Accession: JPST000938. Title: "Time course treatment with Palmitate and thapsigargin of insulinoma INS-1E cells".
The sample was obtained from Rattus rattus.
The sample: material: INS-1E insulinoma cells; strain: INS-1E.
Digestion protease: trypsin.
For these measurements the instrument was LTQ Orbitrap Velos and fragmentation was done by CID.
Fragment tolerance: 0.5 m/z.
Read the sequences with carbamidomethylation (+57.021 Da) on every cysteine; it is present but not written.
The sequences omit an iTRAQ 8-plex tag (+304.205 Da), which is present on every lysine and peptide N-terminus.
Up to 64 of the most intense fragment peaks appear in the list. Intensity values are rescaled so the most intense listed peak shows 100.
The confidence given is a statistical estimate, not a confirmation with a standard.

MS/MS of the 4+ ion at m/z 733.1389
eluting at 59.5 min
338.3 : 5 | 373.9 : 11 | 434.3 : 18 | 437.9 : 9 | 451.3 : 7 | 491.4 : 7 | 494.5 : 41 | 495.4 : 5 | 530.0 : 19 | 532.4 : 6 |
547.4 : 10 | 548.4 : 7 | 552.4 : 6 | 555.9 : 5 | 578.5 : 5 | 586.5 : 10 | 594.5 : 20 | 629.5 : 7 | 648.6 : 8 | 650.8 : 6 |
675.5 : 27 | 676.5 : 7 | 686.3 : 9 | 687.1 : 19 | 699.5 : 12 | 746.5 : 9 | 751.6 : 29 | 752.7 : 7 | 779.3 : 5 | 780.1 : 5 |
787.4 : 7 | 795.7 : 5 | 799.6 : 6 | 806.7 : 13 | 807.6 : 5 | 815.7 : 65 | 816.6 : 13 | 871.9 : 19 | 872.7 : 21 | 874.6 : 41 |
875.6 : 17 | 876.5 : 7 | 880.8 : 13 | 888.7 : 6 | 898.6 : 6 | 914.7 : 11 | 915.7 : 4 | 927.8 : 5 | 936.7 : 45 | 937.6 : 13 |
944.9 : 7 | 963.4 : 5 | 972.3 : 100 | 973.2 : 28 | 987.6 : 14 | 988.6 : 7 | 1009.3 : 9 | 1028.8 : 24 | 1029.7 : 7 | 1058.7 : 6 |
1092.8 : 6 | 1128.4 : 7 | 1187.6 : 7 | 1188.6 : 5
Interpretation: ELQAQIAELQEDFESEKASR
ID confidence: near certain, 99%
Molecular formula: C112[13C]14H205N33[15N]2O44; Calculated monoisotopic mass: 2928.5290 Da; Error: -0.9 ppm; Backbone bonds with an ion: 14 of 19; Observed mass: 2928.526 Da; Order not fixed by the main ion series: S15-R20
Fragment matches: 373.9 b4^2+, 434.3 b1, 437.9 b5^2+, 491.4 y6^2+, 494.5 b6^2+, 530.0 b7^2+, 547.4 b2, 555.9 y7^2+, 594.5 b8^2+, 629.5 y8^2+, 648.6 y14^3+, 675.5 b3, 676.5 b3 isotope, 686.3 y15^3+, 687.1 y9^2+, 746.5 b4, 751.6 y10^2+, 815.7 y11^2+, 871.9 y12^2+, 874.6 b5, 875.6 b5 isotope, 936.7 y13^2+, 972.3 y14^2+, 987.6 b6, 988.6 b6 isotope, 1028.8 y15^2+, 1058.7 b7, 1128.4 y17^2+, 1187.6 b8, 1188.6 b8 isotope